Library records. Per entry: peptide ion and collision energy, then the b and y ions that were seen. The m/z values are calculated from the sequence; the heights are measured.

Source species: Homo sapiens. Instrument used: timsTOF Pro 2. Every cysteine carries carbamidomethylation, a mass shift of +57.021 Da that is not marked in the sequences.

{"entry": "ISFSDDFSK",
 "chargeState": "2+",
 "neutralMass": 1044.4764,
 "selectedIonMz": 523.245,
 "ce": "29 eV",
 "mz": [932.400, 845.368, 698.299, 611.267, 381.213, 496.240, 348.192, 435.224, 201.123, 234.145, 665.278],
 "intensity": [100, 76, 50, 19, 8, 7, 3, 3, 2, 2, 1],
 "assignment": ["y8", "y7", "y6", "y5", "y3", "y4", "b3", "b4", "b2", "y2", "b6"]}

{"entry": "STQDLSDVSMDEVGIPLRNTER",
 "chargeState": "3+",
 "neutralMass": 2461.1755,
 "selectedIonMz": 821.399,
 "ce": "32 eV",
 "mz": [959.470, 443.249, 699.870, 858.441, 528.301, 808.907, 632.289, 1073.526, 499.791, 545.257, 765.391, 915.954, 846.384, 1080.018, 432.173],
 "intensity": [100, 76, 75, 69, 68, 64, 62, 59, 58, 52, 46, 38, 35, 24, 19],
 "assignment": ["y17^2", "y7^2", "y12^2", "y15^2", "y9^2", "y14^2", "b6", "y19^2", "y8^2", "b5", "y13^2", "y16^2", "b8", "b20^2", "b4"]}

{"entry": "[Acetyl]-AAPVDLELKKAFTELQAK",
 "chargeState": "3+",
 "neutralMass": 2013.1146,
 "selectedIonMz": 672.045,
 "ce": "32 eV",
 "mz": [915.522, 866.996, 898.993, 459.293, 817.462, 1405.805, 346.208, 759.948, 518.295, 689.383, 951.041, 1035.583, 907.488, 638.885, 836.451, 1163.678, 1276.762],
 "intensity": [100, 73, 60, 55, 55, 53, 51, 49, 45, 43, 34, 33, 32, 26, 25, 25, 14],
 "assignment": ["y16^2", "y15^2", "b16^2", "y4", "y14^2", "y12", "y3", "y13^2", "y9^2", "y6", "y17^2", "y9", "y8", "y11^2", "y7", "y10", "y11"]}